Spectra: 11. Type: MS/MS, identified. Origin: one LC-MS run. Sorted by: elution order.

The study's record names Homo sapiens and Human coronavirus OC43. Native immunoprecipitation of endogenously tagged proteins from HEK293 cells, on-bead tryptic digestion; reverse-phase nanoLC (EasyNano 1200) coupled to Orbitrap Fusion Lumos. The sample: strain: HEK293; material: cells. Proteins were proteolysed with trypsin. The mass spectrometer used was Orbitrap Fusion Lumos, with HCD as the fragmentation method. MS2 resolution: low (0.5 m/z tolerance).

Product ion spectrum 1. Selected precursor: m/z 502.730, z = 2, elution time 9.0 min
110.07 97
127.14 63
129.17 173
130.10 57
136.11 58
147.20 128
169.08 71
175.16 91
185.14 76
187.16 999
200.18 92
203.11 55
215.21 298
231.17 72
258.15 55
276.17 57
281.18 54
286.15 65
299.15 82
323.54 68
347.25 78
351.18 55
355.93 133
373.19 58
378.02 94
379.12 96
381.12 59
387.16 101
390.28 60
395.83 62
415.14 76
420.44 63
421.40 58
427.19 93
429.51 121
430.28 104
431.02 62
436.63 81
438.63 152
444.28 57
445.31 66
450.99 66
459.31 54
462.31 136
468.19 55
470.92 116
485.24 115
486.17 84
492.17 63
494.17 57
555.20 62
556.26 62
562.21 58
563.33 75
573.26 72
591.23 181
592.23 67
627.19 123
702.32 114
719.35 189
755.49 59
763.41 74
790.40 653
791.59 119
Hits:
#1 DVAQEDAEK (very high, 99%)
Modifications: none; Calculated mass: 1003.4458 Da; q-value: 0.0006; Source protein: Ral GTPase-activating protein subunit alpha-2 (RALGAPA2, Q2PPJ7); Measured neutral mass: 1003.445 Da; Order not shown by the fragments: D1-V2
Assigned peaks:
129.17  y1-H2O
147.20  y1
187.16  a2
215.21  b2
276.17  y2
286.15  b3
347.25  y3
395.83  y7++
444.28  y4-H2O
462.31  y4
573.26  y5-H2O
591.23  y5
592.23  y5 iso1
702.32  y6-NH3
719.35  y6
790.40  y7
791.59  y7 iso1

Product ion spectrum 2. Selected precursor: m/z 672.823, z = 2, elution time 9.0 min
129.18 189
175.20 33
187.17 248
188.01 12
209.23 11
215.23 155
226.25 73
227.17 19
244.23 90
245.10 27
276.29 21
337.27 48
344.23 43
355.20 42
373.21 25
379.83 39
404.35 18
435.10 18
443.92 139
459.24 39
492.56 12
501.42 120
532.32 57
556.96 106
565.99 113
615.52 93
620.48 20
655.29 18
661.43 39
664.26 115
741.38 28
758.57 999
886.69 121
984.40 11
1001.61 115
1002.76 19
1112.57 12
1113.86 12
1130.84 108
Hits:
#1 DVEDKPEQQTR (very high, 99%)
Modifications: none; Calculated mass: 1343.6317 Da; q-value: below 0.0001; Source protein: Centriole, cilia and spindle-associated protein (CCSAP, Q6IQ19); Measured neutral mass: 1343.631 Da; Order not shown by the fragments: none
Assigned peaks:
175.20  y1
187.17  a2
215.23  b2
276.29  y2
344.23  b3
379.83  y6++
404.35  y3
443.92  y7++
459.24  b4
501.42  y8++
532.32  y4
556.96  y9-H2O++
565.99  y9++
615.52  y10++
661.43  y5
741.38  y6-NH3
758.57  y6
886.69  y7
1001.61  y8
1002.76  y8 iso1

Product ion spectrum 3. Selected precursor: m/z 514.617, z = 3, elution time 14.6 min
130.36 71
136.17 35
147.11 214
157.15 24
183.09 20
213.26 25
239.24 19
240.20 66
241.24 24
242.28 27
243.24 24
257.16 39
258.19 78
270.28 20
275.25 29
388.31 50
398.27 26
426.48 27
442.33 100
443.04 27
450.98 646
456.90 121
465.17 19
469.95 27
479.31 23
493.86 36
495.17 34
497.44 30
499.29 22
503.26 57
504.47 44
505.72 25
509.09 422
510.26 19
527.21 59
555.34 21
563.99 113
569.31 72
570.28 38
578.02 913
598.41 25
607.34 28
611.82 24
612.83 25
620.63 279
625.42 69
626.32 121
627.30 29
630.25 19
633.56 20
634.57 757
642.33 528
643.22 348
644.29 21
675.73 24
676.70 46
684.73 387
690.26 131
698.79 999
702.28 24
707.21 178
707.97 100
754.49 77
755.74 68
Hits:
#1 RIQEDNRLELQK (very high, 99%)
Modifications: none; Calculated mass: 1540.8322 Da; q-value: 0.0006; Source protein: Splicing factor Cactin (CACTIN, Q8WUQ7); Measured neutral mass: 1540.829 Da; Order not shown by the fragments: R1-I2, N6-R7, L8-E9
Assigned peaks:
147.11  y1
242.28  a2
270.28  b2
275.25  y2
388.31  y3
398.27  b3
450.98  y7++
456.90  b7++
527.21  b4
563.99  y9-H2O++
578.02  b9++
634.57  b10++
642.33  b5
698.79  b11++

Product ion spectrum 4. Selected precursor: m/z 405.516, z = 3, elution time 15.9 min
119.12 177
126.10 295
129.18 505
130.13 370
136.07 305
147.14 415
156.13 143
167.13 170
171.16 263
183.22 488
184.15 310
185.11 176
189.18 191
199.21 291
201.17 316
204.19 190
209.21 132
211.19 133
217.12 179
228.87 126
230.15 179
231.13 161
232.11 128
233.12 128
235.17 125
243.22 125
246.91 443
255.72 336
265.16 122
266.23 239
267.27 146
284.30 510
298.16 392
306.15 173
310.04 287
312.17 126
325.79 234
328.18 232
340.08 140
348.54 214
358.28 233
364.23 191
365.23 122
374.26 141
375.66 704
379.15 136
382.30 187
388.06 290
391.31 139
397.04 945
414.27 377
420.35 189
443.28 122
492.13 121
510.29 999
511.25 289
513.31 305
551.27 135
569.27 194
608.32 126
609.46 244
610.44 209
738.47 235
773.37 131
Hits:
#1 ESEMDLPEHK (very high, 99%)
Modifications: none; Calculated mass: 1213.5285 Da; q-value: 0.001; Source protein: Cytoplasmic dynein 2 intermediate chain 1 (DYNC2I1, Q8WVS4); Measured neutral mass: 1213.526 Da; Order not shown by the fragments: E1-S2, E3-M4, P7-E8
Assigned peaks:
129.18  y1-H2O
147.14  y1
189.18  a2
199.21  b2-H2O
217.12  b2
246.91  y6+++
255.72  y4++
266.23  y2-H2O
284.30  y2
312.17  y5++
510.29  y4
511.25  y4 iso1
738.47  y6

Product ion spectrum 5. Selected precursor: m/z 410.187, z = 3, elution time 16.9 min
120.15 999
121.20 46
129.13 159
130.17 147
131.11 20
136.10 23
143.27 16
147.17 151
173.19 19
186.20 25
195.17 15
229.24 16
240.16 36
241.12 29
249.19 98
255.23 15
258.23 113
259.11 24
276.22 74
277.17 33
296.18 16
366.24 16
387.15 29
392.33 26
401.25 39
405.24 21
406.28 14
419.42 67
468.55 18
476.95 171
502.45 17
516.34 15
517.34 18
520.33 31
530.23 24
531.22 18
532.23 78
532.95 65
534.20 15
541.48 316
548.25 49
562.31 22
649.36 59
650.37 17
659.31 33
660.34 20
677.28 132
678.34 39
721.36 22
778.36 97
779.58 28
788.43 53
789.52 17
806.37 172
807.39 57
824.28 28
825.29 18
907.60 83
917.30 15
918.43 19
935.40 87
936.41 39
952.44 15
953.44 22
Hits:
#1 FEDRFEEEK (very high, 99%)
Modifications: none; Calculated mass: 1227.5408 Da; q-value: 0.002; Source protein: Protein FAM13A (FAM13A, O94988); Measured neutral mass: 1227.539 Da; Order not shown by the fragments: F5-E6
Assigned peaks:
120.15  immonium F
129.13  y1-H2O
147.17  y1
249.19  a2
258.23  y2-H2O
276.22  y2
387.15  y3-H2O
392.33  b3
405.24  y3
419.42  y6++
476.95  y7++
541.48  y8++
548.25  b4
677.28  b5-H2O
806.37  b6-H2O
824.28  b6
825.29  b6 iso1
935.40  b7-H2O or y7-NH3
953.44  b7

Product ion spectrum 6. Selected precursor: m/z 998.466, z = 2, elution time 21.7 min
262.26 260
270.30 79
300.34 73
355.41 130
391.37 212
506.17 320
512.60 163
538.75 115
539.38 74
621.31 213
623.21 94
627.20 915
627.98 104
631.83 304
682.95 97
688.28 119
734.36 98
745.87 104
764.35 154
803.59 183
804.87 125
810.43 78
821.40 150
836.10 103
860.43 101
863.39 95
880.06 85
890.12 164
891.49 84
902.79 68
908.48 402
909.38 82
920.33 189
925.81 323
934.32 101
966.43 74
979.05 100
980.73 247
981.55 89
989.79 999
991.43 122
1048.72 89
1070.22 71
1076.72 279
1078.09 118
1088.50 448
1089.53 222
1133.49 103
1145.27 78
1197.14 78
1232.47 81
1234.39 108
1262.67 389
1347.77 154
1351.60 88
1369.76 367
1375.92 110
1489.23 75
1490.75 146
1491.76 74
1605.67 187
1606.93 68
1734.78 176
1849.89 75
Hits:
#1 RILEDHGSPAGEIDDEDK (very high, 99%)
Modifications: none; Calculated mass: 1994.9181 Da; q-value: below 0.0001; Source protein: Pericentriolar material 1 protein (PCM1, Q15154); Measured neutral mass: 1994.917 Da; Order not shown by the fragments: R1-I2, L3-D5
Assigned peaks:
262.26  y2
270.30  b2
355.41  a3
391.37  y3
506.17  y4
621.31  y5
627.20  b5
631.83  b12++
734.36  y6
745.87  b14++
764.35  b6
803.59  b15++ or b7-H2O
821.40  b7
863.39  y7
891.49  b8-NH3
908.48  b8
909.38  b8 iso1
920.33  y8
925.81  b17++
989.79  parent-H2O++
991.43  y9
1076.72  b10
1088.50  y10
1089.53  y10 iso1
1133.49  b11
1232.47  y12
1262.67  b12
1347.77  a13
1351.60  y13-H2O
1369.76  y13
1375.92  b13
1490.75  b14
1491.76  b14 iso1
1605.67  b15
1734.78  b16
1849.89  b17

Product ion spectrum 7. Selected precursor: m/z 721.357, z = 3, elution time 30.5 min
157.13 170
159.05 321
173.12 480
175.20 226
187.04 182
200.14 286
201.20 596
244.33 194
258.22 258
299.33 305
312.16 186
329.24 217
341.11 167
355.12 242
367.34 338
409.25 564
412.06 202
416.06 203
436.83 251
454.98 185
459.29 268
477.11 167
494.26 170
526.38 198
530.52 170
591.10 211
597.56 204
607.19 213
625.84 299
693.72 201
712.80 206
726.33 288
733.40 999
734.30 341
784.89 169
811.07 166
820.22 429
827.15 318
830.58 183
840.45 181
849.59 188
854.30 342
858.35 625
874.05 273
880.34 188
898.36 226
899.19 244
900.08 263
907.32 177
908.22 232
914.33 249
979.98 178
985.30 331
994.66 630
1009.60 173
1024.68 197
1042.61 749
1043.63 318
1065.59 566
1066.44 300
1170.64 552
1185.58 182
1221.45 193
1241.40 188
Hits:
#1 GSPSSGGNPLSGVASSSPNLPHR (very high, 99%)
Modifications: none; Calculated mass: 2161.0512 Da; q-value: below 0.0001; Source protein: Phosphatidylinositol polyphosphate 5-phosphatase type IV (INPP5E, Q9NRR6); Measured neutral mass: 2161.049 Da; Order not shown by the fragments: G1-S2, P3-S4, G6-L10, G12-V13, A14-S15, P18-L20
Assigned peaks:
175.20  y1
312.16  y2
329.24  b4
367.34  y6++
409.25  y3
416.06  b5
733.40  y6
734.30  y6 iso1
820.22  y7
854.30  b10
874.05  y18++
907.32  y8
994.66  y9 or b22++
1009.60  y21++
1065.59  y10
1066.44  y10 iso1
1221.45  y12

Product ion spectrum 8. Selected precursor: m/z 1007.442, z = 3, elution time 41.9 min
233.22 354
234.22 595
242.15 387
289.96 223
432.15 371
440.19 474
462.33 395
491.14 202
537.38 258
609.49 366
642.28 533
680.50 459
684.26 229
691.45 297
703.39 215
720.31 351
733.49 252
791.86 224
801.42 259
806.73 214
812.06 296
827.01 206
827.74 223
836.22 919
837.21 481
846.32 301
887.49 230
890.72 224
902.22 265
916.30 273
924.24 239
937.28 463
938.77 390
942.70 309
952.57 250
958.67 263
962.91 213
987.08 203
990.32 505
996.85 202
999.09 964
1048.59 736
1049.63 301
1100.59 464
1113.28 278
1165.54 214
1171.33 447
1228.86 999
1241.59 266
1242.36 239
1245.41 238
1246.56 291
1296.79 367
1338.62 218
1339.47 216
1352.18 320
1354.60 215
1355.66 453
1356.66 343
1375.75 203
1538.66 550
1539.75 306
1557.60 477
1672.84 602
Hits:
#1 WMNVGHEEEELKPYTEPDPDFNDTK (high, 90%)
Modifications: none; Calculated mass: 3019.3182 Da; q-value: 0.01; Source protein: Serine/threonine-protein kinase MARK1 (MARK1, Q9P0L2); Measured neutral mass: 3019.304 Da; Order not shown by the fragments: W1-M2, H6-E10, P13-E16, P17-D18, P19-K25
Assigned peaks:
432.15  b3
812.06  y20+++
836.22  y7
837.21  y7 iso1
890.72  y15++
987.08  b16++
1048.59  y9
1049.63  y9 iso1
1241.59  b10
1245.41  y21++
1352.18  y23++
1354.60  b11
1538.66  y13
1539.75  y13 iso1

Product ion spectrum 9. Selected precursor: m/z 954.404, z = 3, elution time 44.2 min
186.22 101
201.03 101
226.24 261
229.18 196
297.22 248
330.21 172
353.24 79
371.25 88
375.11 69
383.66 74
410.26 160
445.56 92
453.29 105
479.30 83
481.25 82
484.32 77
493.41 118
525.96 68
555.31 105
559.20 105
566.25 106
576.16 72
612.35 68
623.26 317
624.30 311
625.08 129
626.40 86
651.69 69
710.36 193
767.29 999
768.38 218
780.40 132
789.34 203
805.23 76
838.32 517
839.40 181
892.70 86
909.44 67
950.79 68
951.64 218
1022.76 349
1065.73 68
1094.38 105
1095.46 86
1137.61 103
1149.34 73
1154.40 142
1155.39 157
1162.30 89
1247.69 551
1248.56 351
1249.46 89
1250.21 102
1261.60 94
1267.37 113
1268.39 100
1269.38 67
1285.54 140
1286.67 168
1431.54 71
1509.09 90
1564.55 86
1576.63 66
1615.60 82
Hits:
#1 SSSSNLGADDGYMPMTPGAALAGSGSGSC[Carbamidomethyl]R (high, 90%)
Modifications: carbamidomethylation on C29; Calculated mass: 2860.2062 Da; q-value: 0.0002; Source protein: Insulin receptor substrate 2 (IRS2, Q9Y4H2); Measured neutral mass: 2860.190 Da; Order not shown by the fragments: S1-L6, G7-D9, D10-Y12, P14-T16, P17-A20, G27-R30
Assigned peaks:
410.26  b9++
479.30  y4
559.20  b6-NH3
566.25  y5
576.16  b6
623.26  y6
710.36  y7
767.29  y8
768.38  y8 iso1
789.34  y17++
838.32  y9
839.40  y9 iso1
951.64  y10
1137.61  b12-NH3
1154.40  b12
1247.69  y14
1248.56  y14 iso1
1285.54  b13
1576.63  y17

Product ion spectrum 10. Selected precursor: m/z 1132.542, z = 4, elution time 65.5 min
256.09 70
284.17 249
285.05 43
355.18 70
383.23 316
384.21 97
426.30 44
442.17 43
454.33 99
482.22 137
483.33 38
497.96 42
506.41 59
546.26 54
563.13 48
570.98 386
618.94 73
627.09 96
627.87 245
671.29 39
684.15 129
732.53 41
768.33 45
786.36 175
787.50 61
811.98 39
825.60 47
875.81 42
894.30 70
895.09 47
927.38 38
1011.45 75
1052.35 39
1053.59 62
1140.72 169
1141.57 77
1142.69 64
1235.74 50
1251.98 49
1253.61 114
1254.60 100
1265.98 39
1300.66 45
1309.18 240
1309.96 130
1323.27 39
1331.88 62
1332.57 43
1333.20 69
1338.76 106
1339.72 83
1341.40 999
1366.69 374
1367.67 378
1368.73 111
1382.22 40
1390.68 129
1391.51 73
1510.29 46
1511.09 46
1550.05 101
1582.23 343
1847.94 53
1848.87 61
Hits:
#1 DNDGRLDPQELLPWVVPNNQGIAQEEALHLIDEM[Oxidation]DLNGDK (high, 90%)
Modifications: oxidation on M34; Calculated mass: 4526.1660 Da; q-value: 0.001; Source protein: Reticulocalbin-2 (RCN2, Q14257); Measured neutral mass: 4526.139 Da; Order not shown by the fragments: D1-L6, P17-I31, D32-D35, L36-K40
Assigned peaks:
442.17  b8++
506.41  b9++
546.26  y5
570.98  b10++
627.09  b11++
671.29  b6
684.15  b12++
732.53  b13++
768.33  b7-H2O
786.36  b7
787.50  b7 iso1
825.60  b14++
894.30  y24+++
927.38  y25+++
1011.45  b9
1052.35  y9
1140.72  b10
1141.57  b10 iso1
1253.61  b11
1254.60  b11 iso1
1338.76  a12
1366.69  b12
1367.67  b12 iso1
1847.94  b16
1848.87  b16 iso1

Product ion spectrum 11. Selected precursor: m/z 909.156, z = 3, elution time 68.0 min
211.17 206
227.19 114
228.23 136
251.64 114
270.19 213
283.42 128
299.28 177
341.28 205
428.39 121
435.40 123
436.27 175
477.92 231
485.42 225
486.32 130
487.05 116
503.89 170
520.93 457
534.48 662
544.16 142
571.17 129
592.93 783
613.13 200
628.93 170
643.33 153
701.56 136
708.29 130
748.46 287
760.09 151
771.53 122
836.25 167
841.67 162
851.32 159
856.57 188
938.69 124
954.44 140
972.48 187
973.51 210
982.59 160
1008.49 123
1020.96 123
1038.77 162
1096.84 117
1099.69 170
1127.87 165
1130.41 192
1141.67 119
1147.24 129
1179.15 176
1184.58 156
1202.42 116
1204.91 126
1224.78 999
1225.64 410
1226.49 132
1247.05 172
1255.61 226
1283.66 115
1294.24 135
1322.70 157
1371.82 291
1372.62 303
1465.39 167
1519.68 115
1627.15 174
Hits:
#1 HSDLAALYTIVAVFPSPLAAQNASLR (high, 90%)
Modifications: none; Calculated mass: 2724.4599 Da; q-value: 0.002; Source protein: R3H domain-containing protein 2 (R3HDM2, Q9Y2K5); Measured neutral mass: 2724.446 Da; Order not shown by the fragments: H1-L4, A5-L7, I10-V11, P15-S16, P17-R26
Assigned peaks:
227.19  b4++
270.19  y2-H2O
428.39  y4-H2O
436.27  b8++
487.05  b9++
520.93  y10++
534.48  b10-H2O++
592.93  b11++
613.13  y12++
708.29  b7
771.53  y15++
954.44  b9-H2O
972.48  b9
1184.58  b11
1224.78  y12
1225.64  y12 iso1
1255.61  b12
1371.82  y13